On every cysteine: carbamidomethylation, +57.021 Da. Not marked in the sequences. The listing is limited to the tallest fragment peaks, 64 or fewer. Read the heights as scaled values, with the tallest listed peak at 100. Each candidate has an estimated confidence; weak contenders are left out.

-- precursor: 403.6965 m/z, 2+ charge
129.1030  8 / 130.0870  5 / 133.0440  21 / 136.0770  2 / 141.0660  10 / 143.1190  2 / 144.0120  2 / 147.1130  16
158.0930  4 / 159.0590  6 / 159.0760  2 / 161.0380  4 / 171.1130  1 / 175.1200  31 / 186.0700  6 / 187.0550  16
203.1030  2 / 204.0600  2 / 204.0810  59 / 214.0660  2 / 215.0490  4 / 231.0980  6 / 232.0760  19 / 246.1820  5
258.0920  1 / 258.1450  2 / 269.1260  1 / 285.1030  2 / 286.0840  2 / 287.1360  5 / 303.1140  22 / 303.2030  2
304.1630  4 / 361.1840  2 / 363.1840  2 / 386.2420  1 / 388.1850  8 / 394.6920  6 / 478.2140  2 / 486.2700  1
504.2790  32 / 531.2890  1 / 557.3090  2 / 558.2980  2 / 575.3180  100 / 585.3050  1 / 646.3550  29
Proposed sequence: CAAVTER, very high
PTMs: only the fixed ones
Calculated mass: 805.3752 Da
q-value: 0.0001
Precursor neutral mass: 805.378 Da
Residues the ladder does not order: V4-T5
Annotation: [(175.12, "y1+"), (304.16, "y2+"), (504.28, "y4+"), (575.32, "y5+"), (646.36, "y6+"), (232.08, "b2+"), (303.11, "b3+"), (158.09, "y1-NH3+"), (287.14, "y2-NH3+"), (388.19, "y3-NH3+"), (486.27, "y4-H2O+"), (557.31, "y5-H2O+"), (214.07, "b2-H2O+"), (285.10, "b3-H2O+"), (133.04, "a1+"), (204.08, "a2+"), (394.69, "precursor-H2O++"), (143.12, "int(AV-CO)"), (171.11, "int(AV)"), (203.10, "int(TE-CO)"), (231.10, "int(TE)")]

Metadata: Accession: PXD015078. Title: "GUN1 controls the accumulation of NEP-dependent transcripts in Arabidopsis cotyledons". Sample origin: Arabidopsis thaliana. Experimental condition: strain: Col-0; genotype: wild type; material: seedlings (cotyledons); treatment: lincomycin; time: 6 days after sowing; extract: soluble protein fraction. Digestion: trypsin. MS used: Q Exactive.